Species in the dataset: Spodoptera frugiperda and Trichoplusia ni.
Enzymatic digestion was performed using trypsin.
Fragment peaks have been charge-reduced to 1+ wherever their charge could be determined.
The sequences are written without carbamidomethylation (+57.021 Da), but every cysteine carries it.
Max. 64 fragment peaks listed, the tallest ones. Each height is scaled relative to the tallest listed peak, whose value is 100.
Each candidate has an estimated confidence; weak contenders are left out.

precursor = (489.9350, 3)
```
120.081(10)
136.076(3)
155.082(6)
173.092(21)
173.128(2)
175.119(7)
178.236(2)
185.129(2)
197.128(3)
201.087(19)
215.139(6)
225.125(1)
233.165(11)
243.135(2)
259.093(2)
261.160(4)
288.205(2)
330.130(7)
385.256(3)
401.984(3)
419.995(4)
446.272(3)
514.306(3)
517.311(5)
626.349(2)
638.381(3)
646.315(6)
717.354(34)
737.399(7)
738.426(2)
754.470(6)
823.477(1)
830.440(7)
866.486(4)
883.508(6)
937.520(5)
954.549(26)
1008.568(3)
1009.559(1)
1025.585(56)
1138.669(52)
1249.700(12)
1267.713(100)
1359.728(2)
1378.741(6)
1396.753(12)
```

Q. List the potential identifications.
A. AEELAAEVNRPLR
ID confidence: confident, 99%
Could also be: n/a

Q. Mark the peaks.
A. 173.09 -> a2, 175.12 -> y1, 185.13 -> LA internal, 201.09 -> b2, 215.14 -> EL-CO internal, 225.13 -> EL-H2O internal, 243.14 -> EL internal, 259.09 -> EE internal, 288.21 -> y2, 330.13 -> b3, 385.26 -> y3, 754.47 -> y6, 866.49 -> y7-NH3, 883.51 -> y7, 937.52 -> y8-NH3, 954.55 -> y8, 1008.57 -> y9-NH3, 1025.59 -> y9, 1138.67 -> y10, 1249.70 -> y11-H2O, 1267.71 -> y11, 1378.74 -> y12-H2O, 1396.75 -> y12

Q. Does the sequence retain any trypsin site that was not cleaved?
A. None were missed.

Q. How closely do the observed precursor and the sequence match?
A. With a calculated m/z of 489.9353, the error comes to -0.7 ppm.

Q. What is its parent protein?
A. Lys-63-specific deubiquitinase BRCC36 (LOC118266927, A0A2H1W977, Spodoptera frugiperda), residues 74 to 86; number of other genes with the same peptide: 1.

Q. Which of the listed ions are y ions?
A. y1, y2, y3, y6, y7, y8, y9, y10, y11 and y12.